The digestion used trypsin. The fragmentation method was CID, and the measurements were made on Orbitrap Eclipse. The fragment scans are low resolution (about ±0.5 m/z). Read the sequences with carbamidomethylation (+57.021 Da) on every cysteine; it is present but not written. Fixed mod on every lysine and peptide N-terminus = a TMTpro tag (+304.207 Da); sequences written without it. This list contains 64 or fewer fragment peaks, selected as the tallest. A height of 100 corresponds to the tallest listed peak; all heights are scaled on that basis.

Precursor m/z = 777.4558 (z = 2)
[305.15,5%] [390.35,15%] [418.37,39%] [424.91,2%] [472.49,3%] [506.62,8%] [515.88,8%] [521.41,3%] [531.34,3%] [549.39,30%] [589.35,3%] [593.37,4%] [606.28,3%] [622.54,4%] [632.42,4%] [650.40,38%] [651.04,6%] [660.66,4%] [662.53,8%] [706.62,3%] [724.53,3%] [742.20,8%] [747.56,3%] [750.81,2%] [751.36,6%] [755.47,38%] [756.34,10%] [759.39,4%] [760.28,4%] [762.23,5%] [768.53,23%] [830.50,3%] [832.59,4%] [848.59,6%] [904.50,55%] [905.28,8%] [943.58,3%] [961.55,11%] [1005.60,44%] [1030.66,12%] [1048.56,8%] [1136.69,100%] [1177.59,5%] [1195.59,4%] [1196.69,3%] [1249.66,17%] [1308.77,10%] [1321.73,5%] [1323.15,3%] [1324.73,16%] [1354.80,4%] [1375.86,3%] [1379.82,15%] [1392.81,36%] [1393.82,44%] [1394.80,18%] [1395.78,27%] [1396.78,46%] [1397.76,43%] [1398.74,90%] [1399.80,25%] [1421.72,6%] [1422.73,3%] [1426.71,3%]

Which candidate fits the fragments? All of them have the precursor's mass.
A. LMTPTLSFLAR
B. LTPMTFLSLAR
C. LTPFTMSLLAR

Option: A; peptide: LMTPTLSFLAR. Match counts for b and y ions: 16 for A, 8 for B and 6 for C.

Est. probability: 99%
Annotation:
y10 1136.69
y8 904.50
y9 1005.60
b1 418.37
b3 650.40
b2 549.39
p-H2O++ 768.53
a1 390.35
b10 1379.82
b7-H2O 1030.66
b6 961.55
b9 1308.77
b7 1048.56
b5 848.59
b8-H2O 1177.59
y5 593.37
a3 622.54
b3-H2O 632.42
b8 1195.59
b5-H2O 830.50
b8 M+1 1196.69
b4 747.56
b2-H2O 531.34
b6-H2O 943.58
a2 521.41